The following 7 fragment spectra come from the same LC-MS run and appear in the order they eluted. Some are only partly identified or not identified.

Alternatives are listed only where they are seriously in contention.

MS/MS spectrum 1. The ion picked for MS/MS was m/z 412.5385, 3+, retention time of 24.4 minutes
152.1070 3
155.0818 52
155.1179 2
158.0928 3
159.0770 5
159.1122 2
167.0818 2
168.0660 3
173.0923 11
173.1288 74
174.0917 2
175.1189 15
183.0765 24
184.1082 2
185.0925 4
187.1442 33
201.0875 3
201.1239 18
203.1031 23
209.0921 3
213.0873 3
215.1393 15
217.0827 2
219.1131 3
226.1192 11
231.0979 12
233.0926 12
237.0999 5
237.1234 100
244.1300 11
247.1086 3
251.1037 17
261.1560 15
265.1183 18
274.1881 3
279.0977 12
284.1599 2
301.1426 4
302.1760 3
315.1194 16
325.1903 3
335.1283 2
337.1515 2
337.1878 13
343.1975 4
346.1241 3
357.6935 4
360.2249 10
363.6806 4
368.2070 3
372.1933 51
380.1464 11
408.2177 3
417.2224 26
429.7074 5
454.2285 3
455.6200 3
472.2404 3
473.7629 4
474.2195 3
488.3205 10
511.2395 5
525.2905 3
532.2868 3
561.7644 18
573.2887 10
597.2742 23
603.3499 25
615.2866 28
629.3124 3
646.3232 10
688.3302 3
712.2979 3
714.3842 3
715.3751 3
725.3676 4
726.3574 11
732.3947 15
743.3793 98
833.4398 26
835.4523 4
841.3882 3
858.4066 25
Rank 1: no peptide assigned
Observed mass: 1234.594 Da

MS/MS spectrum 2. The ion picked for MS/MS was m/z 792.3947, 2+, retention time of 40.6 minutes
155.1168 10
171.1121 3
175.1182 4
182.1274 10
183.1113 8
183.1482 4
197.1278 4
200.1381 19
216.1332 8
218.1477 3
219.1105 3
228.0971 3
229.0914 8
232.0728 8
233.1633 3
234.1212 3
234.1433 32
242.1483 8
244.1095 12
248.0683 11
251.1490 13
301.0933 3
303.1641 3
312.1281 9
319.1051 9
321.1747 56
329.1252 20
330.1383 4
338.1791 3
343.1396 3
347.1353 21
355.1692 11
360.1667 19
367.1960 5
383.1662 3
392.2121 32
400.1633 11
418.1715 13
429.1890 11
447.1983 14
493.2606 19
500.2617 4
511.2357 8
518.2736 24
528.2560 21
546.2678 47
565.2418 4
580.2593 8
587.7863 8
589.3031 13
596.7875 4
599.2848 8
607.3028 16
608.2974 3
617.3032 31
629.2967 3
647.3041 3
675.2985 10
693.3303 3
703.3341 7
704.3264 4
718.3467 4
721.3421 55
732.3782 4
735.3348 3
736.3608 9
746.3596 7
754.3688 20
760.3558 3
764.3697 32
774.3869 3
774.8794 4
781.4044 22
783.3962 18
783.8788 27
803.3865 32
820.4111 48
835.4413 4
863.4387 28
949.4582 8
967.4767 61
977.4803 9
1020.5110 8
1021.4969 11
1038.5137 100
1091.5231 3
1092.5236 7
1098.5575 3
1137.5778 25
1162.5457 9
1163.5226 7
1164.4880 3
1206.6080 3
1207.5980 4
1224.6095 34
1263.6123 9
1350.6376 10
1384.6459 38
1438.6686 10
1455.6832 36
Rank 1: KAC(cam)SVAFVNNTASSK
Confidence: 99%
Formula: C66H110N20O23S
Intensity explained: 78%
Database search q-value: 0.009
Observed mass: 1582.775 Da
Specificity: one end was not made by the enzyme
Stretches of unproven order: S14-K15
Assigned peaks: 171.11: internal-VA, 182.13: b2-H2O, 183.11: b2-NH3, 200.14: b2, 216.13: y2-H2O, 219.11: internal-AF, 229.09: internal-NN, 232.07: internal-AC(cam), 234.14: y2, 248.07: internal-C(cam)S, 301.09: internal-AC(cam)S-H2O, 303.16: y3-H2O, 312.13: internal-NNT-H2O, 319.11: internal-AC(cam)S, 321.17: y3, 329.13: internal-C(cam)SV-H2O, 330.14: internal-NNT, 343.14: b3-NH3, 347.14: internal-C(cam)SV, 360.17: b3, 392.21: y4, 418.17: internal-AC(cam)SV, 429.19: b4-H2O, 447.20: b4, 493.26: y5, 518.27: a5, 528.26: b5-H2O, 546.27: b5, 587.79: b11-H2O^2, 596.79: b11^2, 607.30: y6, 617.30: b6, 703.33: y7-H2O, 721.34: y7, 746.36: b7-H2O, 764.37: b7, 783.88: p-NH3^2, 803.39: y8-NH3, 820.41: y8, 835.44: a8, 863.44: b8, 949.46: y9-H2O, 967.48: y9, 977.48: b9, 1020.51: y10-H2O, 1021.50: y10-NH3, 1038.51: y10, 1091.52: b10, 1137.58: y11, 1206.61: y12-H2O, 1207.60: y12-NH3, 1224.61: y12, 1263.61: b12, 1350.64: b13, 1384.65: y13, 1455.68: y14

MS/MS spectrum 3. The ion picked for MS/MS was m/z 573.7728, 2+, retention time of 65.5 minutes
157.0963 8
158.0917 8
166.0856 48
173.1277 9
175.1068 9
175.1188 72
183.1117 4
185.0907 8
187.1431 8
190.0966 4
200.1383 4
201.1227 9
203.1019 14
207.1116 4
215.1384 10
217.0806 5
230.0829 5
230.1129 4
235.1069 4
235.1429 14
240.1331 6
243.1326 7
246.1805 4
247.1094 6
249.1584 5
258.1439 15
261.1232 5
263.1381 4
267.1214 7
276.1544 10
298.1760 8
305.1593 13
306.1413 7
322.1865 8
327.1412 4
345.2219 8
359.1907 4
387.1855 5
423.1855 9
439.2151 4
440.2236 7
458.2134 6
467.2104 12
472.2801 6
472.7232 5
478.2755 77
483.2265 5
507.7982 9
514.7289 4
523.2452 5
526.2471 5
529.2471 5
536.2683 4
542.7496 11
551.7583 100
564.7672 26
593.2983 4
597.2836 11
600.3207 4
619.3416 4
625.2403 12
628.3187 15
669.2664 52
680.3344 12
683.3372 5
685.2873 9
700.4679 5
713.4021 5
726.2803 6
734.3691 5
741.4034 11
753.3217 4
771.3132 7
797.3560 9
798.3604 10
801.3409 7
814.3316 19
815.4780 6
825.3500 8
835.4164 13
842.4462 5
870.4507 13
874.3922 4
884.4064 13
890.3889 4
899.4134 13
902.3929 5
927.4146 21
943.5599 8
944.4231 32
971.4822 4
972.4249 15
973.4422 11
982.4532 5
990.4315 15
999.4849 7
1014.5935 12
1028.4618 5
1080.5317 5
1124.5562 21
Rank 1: TTLESDGVFR, carrying a sodium ion in place of a proton (+21.982 Da) at an undetermined site
Confidence: 90%
Observed mass: 1145.531 Da
Assigned peaks: 158.09: y1-NH3, 175.11: a2, 175.12: y1, 185.09: b2-H2O, 203.10: b2, 298.18: b3-H2O, 305.16: y2-NH3, 322.19: y2, 439.22: a4, 467.21: b4, 472.72: y8^2, 478.28: y4, 514.73: y9-NH3^2, 523.25: y9^2, 564.77: p-H2O^2, 593.30: y5, 669.27: b6, 680.33: y6, 726.28: b7, 814.33: y7-NH3, 825.35: b8, 927.41: y8-NH3, 972.42: b9, 1028.46: y9-NH3

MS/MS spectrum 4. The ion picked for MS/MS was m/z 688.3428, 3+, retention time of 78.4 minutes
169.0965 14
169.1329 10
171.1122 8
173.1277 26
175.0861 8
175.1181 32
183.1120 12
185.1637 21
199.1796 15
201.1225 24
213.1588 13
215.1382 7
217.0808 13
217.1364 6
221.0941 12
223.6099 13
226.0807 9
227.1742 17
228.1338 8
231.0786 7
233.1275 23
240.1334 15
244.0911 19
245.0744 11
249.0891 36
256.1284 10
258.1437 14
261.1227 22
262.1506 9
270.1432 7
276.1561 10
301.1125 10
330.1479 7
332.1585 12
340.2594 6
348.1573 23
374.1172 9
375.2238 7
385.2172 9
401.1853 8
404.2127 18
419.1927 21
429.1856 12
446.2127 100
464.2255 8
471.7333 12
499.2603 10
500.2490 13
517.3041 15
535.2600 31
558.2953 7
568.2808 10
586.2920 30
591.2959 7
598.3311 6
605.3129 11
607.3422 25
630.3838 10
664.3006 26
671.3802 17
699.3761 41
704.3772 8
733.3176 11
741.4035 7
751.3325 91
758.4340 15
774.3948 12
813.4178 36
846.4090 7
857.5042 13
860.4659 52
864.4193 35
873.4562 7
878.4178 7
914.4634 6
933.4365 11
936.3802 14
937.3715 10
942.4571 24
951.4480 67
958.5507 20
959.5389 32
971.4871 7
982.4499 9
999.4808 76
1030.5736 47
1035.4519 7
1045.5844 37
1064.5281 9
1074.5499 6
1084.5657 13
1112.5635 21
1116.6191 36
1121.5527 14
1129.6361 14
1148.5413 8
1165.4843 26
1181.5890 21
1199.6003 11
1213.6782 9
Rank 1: RVENSLNEGLSLSEAW(ox)SR
Confidence: 90%
Formula: C86H139N27O32
Intensity explained: 55%
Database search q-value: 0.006
Observed mass: 2062.007 Da
Stretches of unproven order: R1-E3
Assigned peaks: 171.11: internal-GL, 173.13: internal-SL-CO, 175.12: y1, 183.11: internal-SL-H2O, 201.12: internal-SL, 217.08: internal-SE, 223.61: y3-H2O^2, 226.08: internal-EN-H2O, 228.13: internal-LN, 240.13: internal-GLS-H2O, 244.09: internal-EN, 258.14: internal-GLS, 262.15: y2, 301.11: internal-NEG, 385.22: b3, 446.21: y3-H2O, 464.23: y3, 471.73: b8^2, 499.26: b4, 500.25: b9^2, 535.26: y4, 558.30: a5, 568.28: b5-H2O, 586.29: b5, 591.30: b11-H2O^2, 664.30: y5, 671.38: a6, 699.38: b6, 733.32: y6-H2O, 751.33: y6, 813.42: b7, 846.41: y7-H2O, 864.42: y7, 914.46: a8, 933.44: y8-H2O, 942.46: b8, 951.45: y8, 971.49: a9, 982.45: b9-NH3, 999.48: b9, 1064.53: y9, 1084.57: a10, 1112.56: b10, 1121.55: y10, 1181.59: b11-H2O, 1199.60: b11

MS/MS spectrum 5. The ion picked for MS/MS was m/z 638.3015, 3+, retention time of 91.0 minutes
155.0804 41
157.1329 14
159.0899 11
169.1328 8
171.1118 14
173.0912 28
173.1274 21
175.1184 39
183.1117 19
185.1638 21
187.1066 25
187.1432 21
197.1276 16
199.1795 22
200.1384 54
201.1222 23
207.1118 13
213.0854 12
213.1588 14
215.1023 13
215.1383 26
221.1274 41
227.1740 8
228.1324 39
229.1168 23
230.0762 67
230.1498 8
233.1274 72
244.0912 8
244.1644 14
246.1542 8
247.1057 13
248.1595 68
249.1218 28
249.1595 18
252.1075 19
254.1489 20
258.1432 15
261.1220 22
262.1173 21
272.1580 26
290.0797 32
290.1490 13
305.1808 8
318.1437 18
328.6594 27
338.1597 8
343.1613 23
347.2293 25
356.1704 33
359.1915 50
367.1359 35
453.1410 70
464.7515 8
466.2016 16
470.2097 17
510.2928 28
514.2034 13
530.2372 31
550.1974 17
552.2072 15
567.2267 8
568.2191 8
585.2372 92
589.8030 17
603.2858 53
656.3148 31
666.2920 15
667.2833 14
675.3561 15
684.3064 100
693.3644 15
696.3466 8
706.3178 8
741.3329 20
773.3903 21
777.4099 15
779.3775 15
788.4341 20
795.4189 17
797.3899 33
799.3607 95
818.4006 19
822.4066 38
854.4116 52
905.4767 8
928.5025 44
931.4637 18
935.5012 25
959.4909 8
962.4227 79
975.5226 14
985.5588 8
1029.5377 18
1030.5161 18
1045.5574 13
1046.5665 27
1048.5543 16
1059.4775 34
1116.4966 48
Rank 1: no reliable match
Observed mass: 1911.883 Da

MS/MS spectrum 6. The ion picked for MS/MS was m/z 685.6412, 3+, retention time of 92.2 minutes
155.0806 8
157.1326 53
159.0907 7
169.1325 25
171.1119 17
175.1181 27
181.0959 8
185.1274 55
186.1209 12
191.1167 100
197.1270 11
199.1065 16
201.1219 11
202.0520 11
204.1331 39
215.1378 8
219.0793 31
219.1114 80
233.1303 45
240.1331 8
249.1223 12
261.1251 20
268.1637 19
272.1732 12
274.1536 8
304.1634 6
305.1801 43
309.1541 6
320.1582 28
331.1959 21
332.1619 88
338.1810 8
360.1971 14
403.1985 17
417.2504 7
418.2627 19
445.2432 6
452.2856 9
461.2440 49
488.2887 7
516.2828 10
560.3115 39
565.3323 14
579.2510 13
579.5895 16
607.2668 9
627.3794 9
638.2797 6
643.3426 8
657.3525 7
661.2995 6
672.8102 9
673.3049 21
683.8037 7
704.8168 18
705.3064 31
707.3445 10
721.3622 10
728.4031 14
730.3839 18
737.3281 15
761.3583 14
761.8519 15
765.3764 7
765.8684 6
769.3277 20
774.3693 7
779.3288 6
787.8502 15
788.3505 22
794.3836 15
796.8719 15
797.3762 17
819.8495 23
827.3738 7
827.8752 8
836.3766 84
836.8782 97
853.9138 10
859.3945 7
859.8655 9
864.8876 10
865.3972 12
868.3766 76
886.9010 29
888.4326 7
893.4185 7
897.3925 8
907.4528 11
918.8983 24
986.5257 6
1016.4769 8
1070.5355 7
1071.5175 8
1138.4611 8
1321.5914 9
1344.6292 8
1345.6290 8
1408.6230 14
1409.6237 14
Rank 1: AFTPTQAEETYSM(ox)VTANR, carrying a sodium ion in place of a proton (+21.982 Da) at an undetermined site
Confidence: 90%
Observed mass: 2053.902 Da
Assigned peaks: 175.12: y1, 191.12: a2, 219.11: b2, 320.16: b3, 360.20: y3, 461.24: y4, 560.31: y5, 579.25: y15^3, 579.59: y15^3 iso1, 707.34: y6, 730.38: y7-CH4SO, 737.33: y13-CH4SO^2, 769.33: y13^2, 787.85: y14-CH4SO^2, 788.35: y14-CH4SO^2 iso1, 794.38: y7, 819.85: y14^2, 859.87: y15-NH3^2, 868.38: b8, 886.90: y16-CH4SO^2, 918.90: y16^2

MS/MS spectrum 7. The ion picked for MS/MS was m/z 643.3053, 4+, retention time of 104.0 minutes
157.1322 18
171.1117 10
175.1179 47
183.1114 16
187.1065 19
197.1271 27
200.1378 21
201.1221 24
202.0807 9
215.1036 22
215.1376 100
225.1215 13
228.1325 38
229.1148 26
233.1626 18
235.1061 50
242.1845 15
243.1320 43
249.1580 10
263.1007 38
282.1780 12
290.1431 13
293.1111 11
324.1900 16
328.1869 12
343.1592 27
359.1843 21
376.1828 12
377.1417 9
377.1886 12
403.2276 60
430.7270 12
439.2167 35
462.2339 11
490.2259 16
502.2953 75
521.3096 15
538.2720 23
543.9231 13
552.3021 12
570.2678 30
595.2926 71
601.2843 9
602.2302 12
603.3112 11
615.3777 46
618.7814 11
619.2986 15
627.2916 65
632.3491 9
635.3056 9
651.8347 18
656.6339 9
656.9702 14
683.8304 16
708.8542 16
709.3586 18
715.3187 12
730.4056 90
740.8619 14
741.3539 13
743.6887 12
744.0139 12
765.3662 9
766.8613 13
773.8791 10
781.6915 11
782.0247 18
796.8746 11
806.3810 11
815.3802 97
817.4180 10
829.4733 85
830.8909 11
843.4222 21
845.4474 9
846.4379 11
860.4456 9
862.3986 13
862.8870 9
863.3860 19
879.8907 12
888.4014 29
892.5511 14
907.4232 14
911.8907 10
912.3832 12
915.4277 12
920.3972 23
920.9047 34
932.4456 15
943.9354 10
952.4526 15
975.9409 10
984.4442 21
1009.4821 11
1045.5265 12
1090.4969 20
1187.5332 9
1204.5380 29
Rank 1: GGLDFLKDDENINSQPFM(ox)RW(ox)R
Confidence: 60%
Not ruled out: GGLDFLKDDENINSQP(ox)FMRW(ox)R [10%]
Observed mass: 2569.192 Da
Assigned peaks for the leading candidate: 175.12: y1, 200.14: a3, 228.13: b3, 343.16: b4, 376.18: internal-LDF, 377.19: y2, 462.23: a5, 490.23: b5, 538.27: y8-CH4SO^2, 570.27: y8^2, 595.29: y9-CH4SO^2, 603.31: b6, 618.78: y9-NH3^2, 627.29: y9^2, 651.83: y10-CH4SO^2, 656.63: y15^3, 656.97: y15^3 iso1, 683.83: y10^2, 708.85: y11-CH4SO^2, 709.36: y11-CH4SO^2 iso1, 740.86: y11^2, 781.69: y18^3, 782.02: y18^3 iso1, 830.89: y13-CH4SO^2, 846.44: b8, 860.45: y6-CH4SO, 862.89: y13^2, 863.39: y13^2 iso1, 888.40: y14-CH4SO^2, 907.42: y6-NH3, 911.89: y14-NH3^2, 920.40: y14^2, 920.90: y14^2 iso1, 952.45: y15-CH4SO^2, 975.94: y15-NH3^2, 984.44: y15^2, 1090.50: b10, 1204.54: b11

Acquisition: The protease here was trypsin. The data come from Q Exactive.